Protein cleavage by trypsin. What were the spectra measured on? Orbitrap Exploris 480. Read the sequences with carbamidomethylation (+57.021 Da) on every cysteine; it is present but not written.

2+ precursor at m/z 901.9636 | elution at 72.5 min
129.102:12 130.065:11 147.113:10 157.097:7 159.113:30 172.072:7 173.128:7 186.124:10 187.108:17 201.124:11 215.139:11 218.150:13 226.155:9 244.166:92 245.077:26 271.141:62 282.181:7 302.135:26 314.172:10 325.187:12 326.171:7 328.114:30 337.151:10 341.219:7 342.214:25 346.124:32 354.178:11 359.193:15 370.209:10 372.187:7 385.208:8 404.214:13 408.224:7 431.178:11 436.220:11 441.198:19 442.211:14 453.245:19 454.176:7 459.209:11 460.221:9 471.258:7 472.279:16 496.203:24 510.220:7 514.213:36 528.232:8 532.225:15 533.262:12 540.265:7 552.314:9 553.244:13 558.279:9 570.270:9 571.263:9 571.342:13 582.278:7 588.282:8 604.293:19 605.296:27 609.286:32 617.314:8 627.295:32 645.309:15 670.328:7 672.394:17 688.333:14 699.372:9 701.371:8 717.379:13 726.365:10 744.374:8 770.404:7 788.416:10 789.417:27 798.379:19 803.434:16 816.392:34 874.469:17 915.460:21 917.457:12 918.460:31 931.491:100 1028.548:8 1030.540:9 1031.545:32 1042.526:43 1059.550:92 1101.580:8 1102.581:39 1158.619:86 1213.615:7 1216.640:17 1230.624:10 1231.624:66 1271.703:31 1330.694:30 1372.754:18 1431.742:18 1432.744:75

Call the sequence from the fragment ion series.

Given a precursor m/z of 901.9636 and a charge of 2+, the neutral mass equals 1801.913 Da.

y ions in order from the C-terminus, measured from water plus a proton (19.018):
y1 147.113: +128.095 = K
y2 244.166: +97.053 = P
y3 359.193: +115.027 = D
y4 472.279: +113.086 = L/I
y5 571.342: +99.063 = V
y6 672.394: +101.052 = T
y7 803.434: +131.040 = M
y8 874.469: +71.035 = A
y9 931.491: +57.022 = G
y10 1059.550: +128.059 = Q
y11 1158.619: +99.069 = V
y12 1271.703: +113.084 = L/I
y13 1372.754: +101.051 = T
Delta mass, final y ion to intact peptide (MH+): 430.17 = a gap of unknown composition

b series, N-terminal residue first, counted from a proton (1.007):
b2 187.108: +186.101 = a gap consistent with S + V
b3 302.135: +115.027 = D
b4 431.178: +129.043 = E
b5 532.225: +101.047 = T
b6 645.309: +113.084 = L/I
b7 744.374: +99.065 = V

Putting the steps together: <gap 186.101>DETLVQGAMTVLDPK. This is not a full sequence. Each L may be isoleucine.

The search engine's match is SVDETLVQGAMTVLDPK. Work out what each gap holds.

186.101 Da is SV, whose residues add up to 186.100.
Its calculated mass is 1801.913 Da, and the precursor gives 1801.913.

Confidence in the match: 99%
Identified fragments:
- 147.113: y1
- 244.166: y2
- 359.193: y3
- 472.279: y4
- 571.342: y5
- 672.394: y6
- 803.434: y7
- 874.469: y8
- 931.491: y9
- 1059.550: y10
- 1158.619: y11
- 1271.703: y12
- 1372.754: y13
- 187.108: b2
- 302.135: b3
- 431.178: b4
- 532.225: b5
- 645.309: b6
- 744.374: b7
- 129.102: y1-H2O
- 226.155: y2-H2O
- 1042.526: y10-NH3
- 514.213: b5-H2O
- 627.295: b6-H2O
- 726.365: b7-H2O
- 159.113: a2
- 617.314: a6
- 326.171: LDP internal
- 328.114: DET-H2O internal
- 341.219: LVQ internal
- 346.124: DET internal
- 459.209: DETL internal